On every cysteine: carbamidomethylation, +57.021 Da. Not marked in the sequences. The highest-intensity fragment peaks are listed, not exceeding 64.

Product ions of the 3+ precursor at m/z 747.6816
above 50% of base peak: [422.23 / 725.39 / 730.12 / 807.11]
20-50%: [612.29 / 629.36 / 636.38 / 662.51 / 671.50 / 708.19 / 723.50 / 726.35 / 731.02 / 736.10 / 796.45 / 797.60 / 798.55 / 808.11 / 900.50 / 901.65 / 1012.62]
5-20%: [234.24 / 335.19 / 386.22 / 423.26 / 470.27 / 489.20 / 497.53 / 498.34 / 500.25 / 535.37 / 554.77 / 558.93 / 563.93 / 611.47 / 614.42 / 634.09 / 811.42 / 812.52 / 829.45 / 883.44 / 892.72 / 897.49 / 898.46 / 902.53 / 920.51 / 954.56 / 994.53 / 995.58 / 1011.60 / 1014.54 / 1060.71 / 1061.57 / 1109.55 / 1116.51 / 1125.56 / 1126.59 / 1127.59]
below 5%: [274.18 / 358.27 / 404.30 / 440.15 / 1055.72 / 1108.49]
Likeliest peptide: ISNANEISANTN[+0.9840]NTCTISTSK
Match confidence: 45%
Next best: ISNANEISANTNN[+0.9840]TCTISTSK - 40%; ISNANEISAN[+0.9840]TNNTCTISTSK - 10%
The peaks do not settle the modification site.
Source protein: SWI/SNF global transcription activator complex subunit SWP82 (SWP82, P43554); Observed mass: 2240.023 Da
Annotated peaks (top candidate):
234.24: y2
335.19: y3
358.27: a4
386.22: b4
404.30: y4-H2O
422.23: y4
423.26: y4 isotope
500.25: b5
535.37: y5
554.77: y10-H2O^2+
563.93: y10^2+
612.29: b6-NH3
614.42: y11^2+
629.36: b6
636.38: y6
662.51: y12-H2O^2+
671.50: y12^2+
723.50: b14^2+
725.39: b7-NH3
726.35: b7-NH3 isotope
796.45: y7
807.11: y15^2+
811.42: b8-H2O
812.52: b8-NH3
829.45: b8
883.44: b9-NH3
897.49: y8
898.46: y8 isotope
900.50: b9
901.65: b17-H2O^2+
994.53: y9-NH3
1011.60: y9
1014.54: b10
1108.49: y10-H2O
1109.55: y10-NH3
1126.59: y10
1127.59: y10 isotope

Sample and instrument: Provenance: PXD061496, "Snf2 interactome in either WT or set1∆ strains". The sample comes from Saccharomyces cerevisiae. The sample: material: Snf2-GFP affinity purification; extract: GFP nanobody pull-down, in-gel trypsin digest. Enzyme used for proteolysis: trypsin. Measurements were performed with Orbitrap Fusion as the instrument. Low-resolution MS/MS; allow 0.5 m/z on fragment masses.